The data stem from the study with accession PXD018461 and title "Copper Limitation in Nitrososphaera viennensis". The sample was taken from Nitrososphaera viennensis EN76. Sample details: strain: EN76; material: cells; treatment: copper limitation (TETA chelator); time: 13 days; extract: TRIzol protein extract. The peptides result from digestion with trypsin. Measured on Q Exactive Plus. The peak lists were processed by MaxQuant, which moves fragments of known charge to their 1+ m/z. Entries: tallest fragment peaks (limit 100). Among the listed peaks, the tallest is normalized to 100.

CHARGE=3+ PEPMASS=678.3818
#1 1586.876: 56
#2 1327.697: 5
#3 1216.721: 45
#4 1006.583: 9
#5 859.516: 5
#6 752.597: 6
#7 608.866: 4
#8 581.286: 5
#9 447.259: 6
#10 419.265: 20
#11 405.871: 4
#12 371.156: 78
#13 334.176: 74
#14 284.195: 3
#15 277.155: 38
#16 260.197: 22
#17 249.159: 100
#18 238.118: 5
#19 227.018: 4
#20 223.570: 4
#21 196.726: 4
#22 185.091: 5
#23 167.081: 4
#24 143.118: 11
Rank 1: YIGIPSADPIFQTLKEIK (90%)
PTMs: none | Intensity explained: 91% | Backbone bonds with an ion: 7 of 17 | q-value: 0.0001 | Taxon: Nitrososphaera viennensis | Residues the ladder does not order: Y1-I2, P5-D8, P9-I10, Q12-E16, I17-K18
Explained peaks: [(260.197, "y(2)"), (859.516, "y(7)"), (1006.583, "y(8)"), (1216.721, "y(10)"), (608.866, "y(10) 2+"), (1586.876, "y(14)"), (277.155, "b(2)"), (334.176, "b(3)"), (447.259, "b(4)"), (249.159, "a(2)"), (419.265, "a(4)"), (167.081, "int. PS-H2O"), (185.091, "int. PS"), (284.195, "int. IGI"), (371.156, "int. PSAD")]